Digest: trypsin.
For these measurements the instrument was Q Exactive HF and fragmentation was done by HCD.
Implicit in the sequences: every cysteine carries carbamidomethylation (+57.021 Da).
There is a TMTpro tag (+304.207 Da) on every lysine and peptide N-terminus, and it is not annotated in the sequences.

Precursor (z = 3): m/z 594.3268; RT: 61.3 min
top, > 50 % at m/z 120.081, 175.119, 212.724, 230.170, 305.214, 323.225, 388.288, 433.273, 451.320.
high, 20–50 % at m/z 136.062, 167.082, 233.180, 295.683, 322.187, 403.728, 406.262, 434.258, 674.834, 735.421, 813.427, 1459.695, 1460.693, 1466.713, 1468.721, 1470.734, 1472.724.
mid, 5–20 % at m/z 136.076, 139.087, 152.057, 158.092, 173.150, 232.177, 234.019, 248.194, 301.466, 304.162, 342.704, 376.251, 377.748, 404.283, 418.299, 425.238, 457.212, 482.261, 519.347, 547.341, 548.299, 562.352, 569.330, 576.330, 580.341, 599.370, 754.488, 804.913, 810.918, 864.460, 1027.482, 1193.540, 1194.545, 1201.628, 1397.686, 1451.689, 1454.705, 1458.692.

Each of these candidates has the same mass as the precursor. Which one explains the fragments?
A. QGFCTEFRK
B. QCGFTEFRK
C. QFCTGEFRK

(C)
Count of matched b and y ions: 5 for A, 5 for B and 7 for C.

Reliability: fairly confident
Marked peaks:
451.320 → y1
754.488 → y3
377.748 → y3^2+
1201.628 → y7
433.273 → b1
580.341 → b2
1027.482 → b6
120.081 → imm F
305.214 → intact tag